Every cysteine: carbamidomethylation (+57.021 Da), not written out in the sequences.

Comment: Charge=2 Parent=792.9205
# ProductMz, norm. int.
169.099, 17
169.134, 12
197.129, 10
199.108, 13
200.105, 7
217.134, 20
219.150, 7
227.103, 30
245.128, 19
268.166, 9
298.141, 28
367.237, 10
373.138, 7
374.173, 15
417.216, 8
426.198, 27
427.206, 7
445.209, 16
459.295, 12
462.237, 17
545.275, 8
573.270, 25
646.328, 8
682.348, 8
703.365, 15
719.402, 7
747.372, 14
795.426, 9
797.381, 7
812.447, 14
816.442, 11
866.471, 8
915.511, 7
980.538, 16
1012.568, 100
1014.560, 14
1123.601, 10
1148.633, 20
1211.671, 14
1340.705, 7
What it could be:
#1 FPEAQPVLEDQLAK	near certain
Formula: C72H113N17O23
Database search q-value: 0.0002
Peak annotations: int(PV-CO) (169.134), int(PV) (197.129), int(PE-CO) (199.108), int(AQ) (200.105), a2 (217.134), int(PE) (227.103), b2 (245.128), int(PEA) (298.141), int(EDQ) (373.138), b3 (374.173), a4 (417.216), int(PEAQ) (426.198), b4 (445.209), y4 (459.295), a5 (545.275), b5 (573.270), y6 (703.365), y7 (816.442), y8 (915.511), y9 (1012.568), y10-NH3 (1123.601), y11 (1211.671), y12 (1340.705)

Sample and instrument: The digest was prepared with trypsin. Mass spectrometer Orbitrap Exploris 240, fragmentation HCD.